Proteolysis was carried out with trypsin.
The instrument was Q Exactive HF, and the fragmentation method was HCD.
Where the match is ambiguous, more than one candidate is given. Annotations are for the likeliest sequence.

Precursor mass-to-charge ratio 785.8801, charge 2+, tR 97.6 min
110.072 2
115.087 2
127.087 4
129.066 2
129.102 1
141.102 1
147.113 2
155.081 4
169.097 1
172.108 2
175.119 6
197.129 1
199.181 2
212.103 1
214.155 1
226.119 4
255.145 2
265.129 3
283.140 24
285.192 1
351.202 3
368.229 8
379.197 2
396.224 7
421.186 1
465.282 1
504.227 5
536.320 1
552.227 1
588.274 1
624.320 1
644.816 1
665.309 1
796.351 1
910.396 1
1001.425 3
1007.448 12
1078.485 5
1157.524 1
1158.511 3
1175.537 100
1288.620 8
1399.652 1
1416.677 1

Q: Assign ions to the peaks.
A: 175.119: y1 +R | 421.186: y3 +MD | 552.227: y4 +M | 665.309: y5 +L | 796.351: y6 +M | 910.396: y7 +N | 1007.448: y8 +P | 504.227: y8²⁺ | 1078.485: y9 +A | 1175.537: y10 +P | 588.274: y10²⁺ | 1288.620: y11 +L | 644.816: y11²⁺ | 1416.677: y12 +Q | 155.081: b2 +GP | 283.140: b3 +Q | 396.224: b4 +L | 1157.524: y10-H2O | 1158.511: y10-NH3 | 1399.652: y12-NH3 | 265.129: b3-H2O | 379.197: b4-NH3 | 127.087: a2 | 255.145: a3 | 368.229: a4 | 141.102: int(PA-CO) | 169.097: int(PA) | 212.103: int(PN) | 226.119: int(PQ) | 624.320: int(PAPNML)

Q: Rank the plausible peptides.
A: GPQLPAPNMLMMDR 0.99